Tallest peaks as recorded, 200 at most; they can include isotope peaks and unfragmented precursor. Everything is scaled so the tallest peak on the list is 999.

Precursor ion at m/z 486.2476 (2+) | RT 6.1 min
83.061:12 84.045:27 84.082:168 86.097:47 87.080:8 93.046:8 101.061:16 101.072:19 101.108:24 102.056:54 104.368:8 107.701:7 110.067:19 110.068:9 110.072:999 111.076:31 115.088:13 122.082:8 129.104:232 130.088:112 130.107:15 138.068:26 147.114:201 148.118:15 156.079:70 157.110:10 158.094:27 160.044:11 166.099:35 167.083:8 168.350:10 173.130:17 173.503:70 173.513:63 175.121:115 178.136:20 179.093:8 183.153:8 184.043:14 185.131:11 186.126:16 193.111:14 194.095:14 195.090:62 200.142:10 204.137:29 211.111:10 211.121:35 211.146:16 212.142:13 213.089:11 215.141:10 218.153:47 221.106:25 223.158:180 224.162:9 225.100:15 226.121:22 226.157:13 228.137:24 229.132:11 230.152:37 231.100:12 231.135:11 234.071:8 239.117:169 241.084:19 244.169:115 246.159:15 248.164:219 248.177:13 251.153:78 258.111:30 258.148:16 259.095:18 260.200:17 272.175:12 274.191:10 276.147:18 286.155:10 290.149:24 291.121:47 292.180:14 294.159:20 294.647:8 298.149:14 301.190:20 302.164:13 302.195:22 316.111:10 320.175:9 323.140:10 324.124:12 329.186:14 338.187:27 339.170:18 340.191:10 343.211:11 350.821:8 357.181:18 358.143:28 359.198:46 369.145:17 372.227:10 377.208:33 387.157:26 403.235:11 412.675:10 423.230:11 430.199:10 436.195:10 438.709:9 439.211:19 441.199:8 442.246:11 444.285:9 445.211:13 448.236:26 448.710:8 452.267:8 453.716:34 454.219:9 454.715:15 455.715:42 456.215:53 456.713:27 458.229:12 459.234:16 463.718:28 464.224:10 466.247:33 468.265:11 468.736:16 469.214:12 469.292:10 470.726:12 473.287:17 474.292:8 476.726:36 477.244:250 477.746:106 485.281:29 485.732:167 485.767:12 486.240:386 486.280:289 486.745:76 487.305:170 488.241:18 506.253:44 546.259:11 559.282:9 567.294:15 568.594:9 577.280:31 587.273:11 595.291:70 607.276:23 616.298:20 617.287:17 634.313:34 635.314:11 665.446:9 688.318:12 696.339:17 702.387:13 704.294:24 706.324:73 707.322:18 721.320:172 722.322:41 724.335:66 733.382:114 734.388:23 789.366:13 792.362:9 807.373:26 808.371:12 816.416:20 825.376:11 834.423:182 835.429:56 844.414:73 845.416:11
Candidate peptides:
  HTVQEETK [99%]
Chemical formula: C40H66N12O16; Intensity explained: 52%; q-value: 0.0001; Taxon: Saccharomyces cerevisiae
Matched peaks: 84.045 [E-H2O immonium]; 84.082 [K-NH3 immonium]; 101.072 [Q immonium]; 101.108 [K immonium]; 102.056 [E immonium]; 110.072 [H immonium]; 111.076 [H immonium 13C]; 129.104 [y1-H2O+]; 130.088 [y1-NH3+]; 130.107 [y1-H2O+ 13C]; 147.114 [y1+]; 148.118 [y1+ 13C]; 200.142 [internal-VQ-CO]; 211.121 [a2+]; 213.089 [internal-ET-H2O]; 221.106 [b2-H2O+]; 228.137 [internal-VQ]; 230.152 [y2-H2O+]; 231.100 [internal-ET]; 231.135 [y2-NH3+]; 239.117 [b2+]; 241.084 [internal-EE-H2O]; 248.164 [y2+]; 258.111 [internal-QE]; 259.095 [internal-EE]; 298.149 [b5++]; 320.175 [b3-H2O+]; 329.186 [internal-TVQ]; 338.187 [b3+]; 339.170 [internal-VQE-H2O]; 357.181 [internal-VQE]; 359.198 [y3-H2O+]; 369.145 [internal-QEE-H2O]; 377.208 [y3+]; 387.157 [internal-QEE]; 448.236 [b4-H2O+]; 458.229 [internal-TVQE]; 466.247 [b4+]; 477.244 [precursor-H2O++]; 477.746 [precursor-H2O++ 13C]; 488.241 [y4-H2O+]; 506.253 [y4+]; 567.294 [a5+]; 577.280 [b5-H2O+]; 595.291 [b5+]; 616.298 [y5-H2O+]; 617.287 [y5-NH3+]; 634.313 [y5+]; 635.314 [y5+ 13C]; 696.339 [a6+]; 706.324 [b6-H2O+]; 707.322 [b6-H2O+ 13C]; 724.335 [b6+]; 733.382 [y6+]; 734.388 [y6+ 13C]; 807.373 [b7-H2O+]; 808.371 [b7-H2O+ 13C]; 816.416 [y7-H2O+]; 825.376 [b7+]; 834.423 [y7+]; 835.429 [y7+ 13C]

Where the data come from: The sample derives from Saccharomyces cerevisiae. Cleaved with trypsin. Precursors were fragmented using HCD.